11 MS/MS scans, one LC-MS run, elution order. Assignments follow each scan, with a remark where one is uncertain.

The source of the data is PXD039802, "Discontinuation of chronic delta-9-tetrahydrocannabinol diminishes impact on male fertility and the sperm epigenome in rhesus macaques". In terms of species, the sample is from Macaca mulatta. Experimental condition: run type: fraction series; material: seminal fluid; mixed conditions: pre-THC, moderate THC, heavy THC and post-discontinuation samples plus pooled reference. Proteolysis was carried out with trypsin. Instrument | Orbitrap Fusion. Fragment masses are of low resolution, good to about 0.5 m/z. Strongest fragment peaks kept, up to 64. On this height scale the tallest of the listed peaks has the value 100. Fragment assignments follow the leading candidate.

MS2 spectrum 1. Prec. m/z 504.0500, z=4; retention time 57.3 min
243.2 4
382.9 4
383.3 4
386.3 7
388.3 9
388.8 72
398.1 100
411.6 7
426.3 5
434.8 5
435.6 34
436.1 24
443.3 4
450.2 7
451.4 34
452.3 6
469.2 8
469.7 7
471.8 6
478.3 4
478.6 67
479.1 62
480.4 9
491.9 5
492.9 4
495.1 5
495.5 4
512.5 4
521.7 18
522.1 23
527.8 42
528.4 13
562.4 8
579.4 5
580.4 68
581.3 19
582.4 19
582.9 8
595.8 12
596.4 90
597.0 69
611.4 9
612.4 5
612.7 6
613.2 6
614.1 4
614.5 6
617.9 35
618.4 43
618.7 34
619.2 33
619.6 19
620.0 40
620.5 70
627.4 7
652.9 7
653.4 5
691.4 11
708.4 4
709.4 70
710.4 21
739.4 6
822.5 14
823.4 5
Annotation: b4^3+ 398.1, y1 451.4, y1 isotope 452.3, y5^2+ 480.4, b7^3+ 521.7, b3^2+ 527.8, y2-H2O 562.4, y2 580.4, y2 isotope 581.3, b4^2+ 596.4, b5^2+ 652.9, y3-H2O 691.4, y3 709.4, y3 isotope 710.4, y4 822.5, y4 isotope 823.4
Matches:
* (+304.21)-K(+304.21)MWHLEEK(+304.21) (very likely)

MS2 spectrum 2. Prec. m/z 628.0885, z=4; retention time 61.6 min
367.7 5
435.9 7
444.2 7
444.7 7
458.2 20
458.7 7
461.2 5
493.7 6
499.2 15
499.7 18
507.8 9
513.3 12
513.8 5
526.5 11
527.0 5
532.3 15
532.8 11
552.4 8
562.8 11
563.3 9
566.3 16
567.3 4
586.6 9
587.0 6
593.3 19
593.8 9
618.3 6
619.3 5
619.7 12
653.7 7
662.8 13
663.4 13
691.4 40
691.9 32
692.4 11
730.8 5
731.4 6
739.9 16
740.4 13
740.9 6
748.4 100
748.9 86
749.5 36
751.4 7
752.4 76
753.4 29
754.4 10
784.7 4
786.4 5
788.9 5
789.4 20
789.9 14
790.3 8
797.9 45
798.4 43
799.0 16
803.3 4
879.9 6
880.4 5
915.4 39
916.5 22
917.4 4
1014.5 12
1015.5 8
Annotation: nothing assigned
Matches: not identified

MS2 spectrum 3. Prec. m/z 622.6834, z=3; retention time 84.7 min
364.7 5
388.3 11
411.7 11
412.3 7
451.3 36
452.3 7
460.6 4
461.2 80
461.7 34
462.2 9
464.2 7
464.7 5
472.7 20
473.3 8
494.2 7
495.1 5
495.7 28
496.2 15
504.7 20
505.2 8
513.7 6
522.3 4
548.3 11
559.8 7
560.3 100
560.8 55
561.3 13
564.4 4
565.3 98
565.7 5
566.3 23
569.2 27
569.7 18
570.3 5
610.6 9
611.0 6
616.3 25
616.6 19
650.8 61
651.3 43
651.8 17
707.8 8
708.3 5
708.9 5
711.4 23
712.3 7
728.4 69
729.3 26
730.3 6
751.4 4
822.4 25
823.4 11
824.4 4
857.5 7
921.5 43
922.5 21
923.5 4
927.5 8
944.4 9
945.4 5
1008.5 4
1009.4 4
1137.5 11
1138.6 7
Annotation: nothing assigned
Matches: not identified

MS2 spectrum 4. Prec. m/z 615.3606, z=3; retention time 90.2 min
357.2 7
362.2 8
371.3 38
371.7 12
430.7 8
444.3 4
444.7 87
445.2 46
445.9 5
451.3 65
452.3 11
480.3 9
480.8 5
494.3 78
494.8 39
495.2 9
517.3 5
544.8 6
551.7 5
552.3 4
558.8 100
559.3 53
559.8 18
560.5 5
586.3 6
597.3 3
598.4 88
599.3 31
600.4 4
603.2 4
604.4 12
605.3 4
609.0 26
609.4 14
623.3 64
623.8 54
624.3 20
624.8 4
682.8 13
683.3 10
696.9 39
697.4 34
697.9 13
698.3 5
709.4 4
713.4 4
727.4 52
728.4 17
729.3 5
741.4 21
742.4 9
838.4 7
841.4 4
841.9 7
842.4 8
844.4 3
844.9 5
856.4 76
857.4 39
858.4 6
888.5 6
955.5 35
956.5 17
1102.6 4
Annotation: b4^2+ 371.3, b5^2+ 444.7, y1 451.3, y1 isotope 452.3, b6^2+ 494.3, b2 517.3, y6^2+ 551.7, b7^2+ 558.8, b3-H2O 586.3, y2 598.4, y2 isotope 599.3, b3 604.4, b3 isotope 605.3, parent-H2O^3+ 609.0, b8^2+ 623.3, b9^2+ 696.9, y3-H2O 709.4, y3 727.4, y3 isotope 728.4, b4 741.4, b4 isotope 742.4, y4-H2O 838.4, y4 856.4, y4 isotope 857.4, b5 888.5, y5 955.5, y5 isotope 956.5, y6 1102.6
Matches:
* (+304.21)-LVSHFVEEFK(+304.21) isolated at M+1 (very likely)

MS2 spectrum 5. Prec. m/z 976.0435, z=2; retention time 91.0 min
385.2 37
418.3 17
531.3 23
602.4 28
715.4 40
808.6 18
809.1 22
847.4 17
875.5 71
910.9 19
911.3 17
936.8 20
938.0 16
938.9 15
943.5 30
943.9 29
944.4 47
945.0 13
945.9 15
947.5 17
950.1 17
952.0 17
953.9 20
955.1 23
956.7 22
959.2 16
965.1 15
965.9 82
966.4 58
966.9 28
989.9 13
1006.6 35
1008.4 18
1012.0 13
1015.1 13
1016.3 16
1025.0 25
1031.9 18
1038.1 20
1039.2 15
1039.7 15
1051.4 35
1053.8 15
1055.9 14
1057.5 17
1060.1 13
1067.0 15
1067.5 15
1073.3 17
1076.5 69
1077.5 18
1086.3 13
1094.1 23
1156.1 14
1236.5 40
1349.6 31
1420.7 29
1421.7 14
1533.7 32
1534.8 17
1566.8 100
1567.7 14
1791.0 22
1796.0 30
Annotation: y3 385.2, b1 418.3, b2 531.3, b3 602.4, b4 715.4, y9-H2O 847.4, b5 875.5, y12 1076.5, y12 isotope 1077.5, y13 1236.5, y14 1349.6, y15 1420.7, y15 isotope 1421.7, y16 1533.7, y16 isotope 1534.8, b14 1566.8, b14 isotope 1567.7
Matches:
* (+304.21)-LLALC(+57.02)PGGPGGPGDPLR (very likely)

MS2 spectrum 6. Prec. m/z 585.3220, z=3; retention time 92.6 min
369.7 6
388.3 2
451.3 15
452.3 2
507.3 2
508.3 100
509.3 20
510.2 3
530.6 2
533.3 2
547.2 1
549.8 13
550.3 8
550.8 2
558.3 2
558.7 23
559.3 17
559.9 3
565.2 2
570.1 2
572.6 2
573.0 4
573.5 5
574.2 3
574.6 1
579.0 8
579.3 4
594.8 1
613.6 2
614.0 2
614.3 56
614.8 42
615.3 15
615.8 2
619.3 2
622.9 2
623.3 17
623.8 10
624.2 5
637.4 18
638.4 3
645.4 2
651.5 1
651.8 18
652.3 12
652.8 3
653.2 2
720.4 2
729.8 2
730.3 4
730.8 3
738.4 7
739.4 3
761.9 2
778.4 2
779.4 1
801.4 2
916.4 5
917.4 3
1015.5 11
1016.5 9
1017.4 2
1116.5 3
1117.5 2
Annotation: y4^2+ 369.7, y1 451.3, y1 isotope 452.3, y2 508.3, y2 isotope 509.3, b6-H2O^2+ 549.8, y7^2+ 550.3, b6^2+ 558.7, b7-H2O^2+ 614.3, b7^2+ 623.8, y3 637.4, y3 isotope 638.4, b8^2+ 651.8, y4 738.4, y4 isotope 739.4, b4 916.4, b4 isotope 917.4, b5 1015.5, b6 1116.5, b6 isotope 1117.5
Matches:
* (+304.21)-WYFDVTEGK(+304.21) isolated at M+1 (very likely)

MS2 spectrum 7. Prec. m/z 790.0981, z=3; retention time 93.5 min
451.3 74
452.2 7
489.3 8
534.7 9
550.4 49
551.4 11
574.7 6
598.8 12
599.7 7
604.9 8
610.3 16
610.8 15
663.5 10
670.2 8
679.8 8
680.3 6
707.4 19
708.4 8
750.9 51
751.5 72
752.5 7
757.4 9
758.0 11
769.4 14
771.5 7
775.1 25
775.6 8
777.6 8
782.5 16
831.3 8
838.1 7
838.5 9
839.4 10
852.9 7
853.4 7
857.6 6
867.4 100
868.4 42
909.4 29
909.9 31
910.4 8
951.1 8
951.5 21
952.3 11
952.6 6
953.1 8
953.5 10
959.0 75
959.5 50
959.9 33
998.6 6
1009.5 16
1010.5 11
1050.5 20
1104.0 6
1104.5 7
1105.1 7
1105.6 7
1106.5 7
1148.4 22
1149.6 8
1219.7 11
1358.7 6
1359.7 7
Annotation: nothing assigned
Matches: unidentified

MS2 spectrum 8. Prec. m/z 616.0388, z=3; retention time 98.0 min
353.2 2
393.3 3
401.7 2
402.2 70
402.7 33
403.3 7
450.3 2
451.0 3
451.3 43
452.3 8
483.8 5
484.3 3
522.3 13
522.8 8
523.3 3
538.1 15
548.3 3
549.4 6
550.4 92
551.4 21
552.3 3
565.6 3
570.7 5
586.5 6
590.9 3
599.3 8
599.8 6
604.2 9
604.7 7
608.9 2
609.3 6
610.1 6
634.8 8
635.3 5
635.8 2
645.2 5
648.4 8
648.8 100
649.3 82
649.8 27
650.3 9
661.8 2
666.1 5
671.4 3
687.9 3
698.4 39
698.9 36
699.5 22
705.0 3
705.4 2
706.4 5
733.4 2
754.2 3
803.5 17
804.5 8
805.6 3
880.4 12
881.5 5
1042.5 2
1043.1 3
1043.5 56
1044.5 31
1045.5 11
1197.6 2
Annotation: nothing assigned
Matches: not identified

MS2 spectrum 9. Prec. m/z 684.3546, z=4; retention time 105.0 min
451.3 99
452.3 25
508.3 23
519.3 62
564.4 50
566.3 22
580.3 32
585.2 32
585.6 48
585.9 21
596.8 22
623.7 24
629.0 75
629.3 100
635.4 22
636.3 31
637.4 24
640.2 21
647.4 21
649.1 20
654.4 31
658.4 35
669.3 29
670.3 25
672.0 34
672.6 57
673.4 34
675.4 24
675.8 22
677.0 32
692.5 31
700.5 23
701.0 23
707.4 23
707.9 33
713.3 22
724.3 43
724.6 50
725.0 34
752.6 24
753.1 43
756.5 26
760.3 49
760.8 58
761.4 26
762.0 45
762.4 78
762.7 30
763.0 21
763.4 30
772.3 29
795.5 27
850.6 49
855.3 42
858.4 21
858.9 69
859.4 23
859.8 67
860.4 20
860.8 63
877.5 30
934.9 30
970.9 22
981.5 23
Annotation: nothing assigned
Matches: unidentified

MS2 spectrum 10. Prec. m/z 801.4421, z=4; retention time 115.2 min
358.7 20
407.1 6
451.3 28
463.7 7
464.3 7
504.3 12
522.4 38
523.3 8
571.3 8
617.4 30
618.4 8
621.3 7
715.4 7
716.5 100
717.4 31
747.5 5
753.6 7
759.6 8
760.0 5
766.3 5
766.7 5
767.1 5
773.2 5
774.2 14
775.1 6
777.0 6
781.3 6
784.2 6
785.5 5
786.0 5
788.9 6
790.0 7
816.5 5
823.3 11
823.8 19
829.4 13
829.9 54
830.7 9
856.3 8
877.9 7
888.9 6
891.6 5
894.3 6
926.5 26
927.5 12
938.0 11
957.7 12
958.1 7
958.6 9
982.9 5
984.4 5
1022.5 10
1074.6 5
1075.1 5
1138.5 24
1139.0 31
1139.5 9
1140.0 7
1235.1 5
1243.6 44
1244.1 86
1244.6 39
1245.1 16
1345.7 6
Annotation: nothing assigned
Matches: none found

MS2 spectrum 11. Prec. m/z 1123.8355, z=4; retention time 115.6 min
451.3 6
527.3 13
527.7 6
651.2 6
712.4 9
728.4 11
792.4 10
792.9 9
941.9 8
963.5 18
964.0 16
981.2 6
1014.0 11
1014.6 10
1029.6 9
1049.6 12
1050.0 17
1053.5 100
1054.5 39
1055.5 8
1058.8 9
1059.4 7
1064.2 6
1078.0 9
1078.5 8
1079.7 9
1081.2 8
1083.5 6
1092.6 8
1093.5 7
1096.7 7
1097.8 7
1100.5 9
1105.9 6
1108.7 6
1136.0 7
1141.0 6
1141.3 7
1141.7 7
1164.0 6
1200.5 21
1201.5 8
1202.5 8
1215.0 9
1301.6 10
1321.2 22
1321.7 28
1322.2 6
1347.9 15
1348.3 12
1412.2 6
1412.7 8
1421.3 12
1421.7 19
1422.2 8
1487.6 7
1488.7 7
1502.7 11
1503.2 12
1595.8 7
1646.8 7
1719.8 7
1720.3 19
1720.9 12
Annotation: nothing assigned
Matches: no confident match